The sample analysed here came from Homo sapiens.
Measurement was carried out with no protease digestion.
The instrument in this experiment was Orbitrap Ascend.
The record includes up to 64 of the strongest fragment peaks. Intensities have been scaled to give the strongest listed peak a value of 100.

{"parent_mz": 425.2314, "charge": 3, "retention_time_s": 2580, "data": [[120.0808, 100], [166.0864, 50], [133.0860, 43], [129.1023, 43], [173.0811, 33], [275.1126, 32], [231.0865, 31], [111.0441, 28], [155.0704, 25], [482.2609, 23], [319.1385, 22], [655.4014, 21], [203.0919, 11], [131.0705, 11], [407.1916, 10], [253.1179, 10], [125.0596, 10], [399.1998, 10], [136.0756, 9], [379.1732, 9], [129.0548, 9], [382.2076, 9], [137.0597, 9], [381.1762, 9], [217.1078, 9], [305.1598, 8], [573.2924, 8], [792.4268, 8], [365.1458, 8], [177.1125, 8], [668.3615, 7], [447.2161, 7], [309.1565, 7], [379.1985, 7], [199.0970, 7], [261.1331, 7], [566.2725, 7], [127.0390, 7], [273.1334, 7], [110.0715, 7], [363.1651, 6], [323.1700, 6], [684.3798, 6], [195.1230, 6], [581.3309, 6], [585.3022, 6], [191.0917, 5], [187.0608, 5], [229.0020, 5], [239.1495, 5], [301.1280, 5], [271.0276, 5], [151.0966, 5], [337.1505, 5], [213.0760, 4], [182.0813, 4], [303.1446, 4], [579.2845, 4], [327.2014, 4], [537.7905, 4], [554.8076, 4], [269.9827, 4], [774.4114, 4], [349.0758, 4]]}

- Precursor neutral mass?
  1272.672 Da, found by subtracting 1.00728 from the m/z and multiplying the difference by 3.

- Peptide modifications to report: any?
  No reportable modification.

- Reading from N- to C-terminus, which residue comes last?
  F (phenylalanine).

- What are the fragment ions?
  {"y(1) +F": 166.0864, "y(4) +KST": 482.2609, "y(5) +V": 581.3309, "y(6) +S": 668.3615, "y(10)++": 573.2924, "b(2)++ +KK": 129.1023, "b(7)": 792.4268, "b(10)++ +KST": 554.8076, "b(7)-H2O": 774.4114, "imm. F": 120.0808}

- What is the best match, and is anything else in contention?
  KKFSDSVKSTF
Assignment confidence: 0.99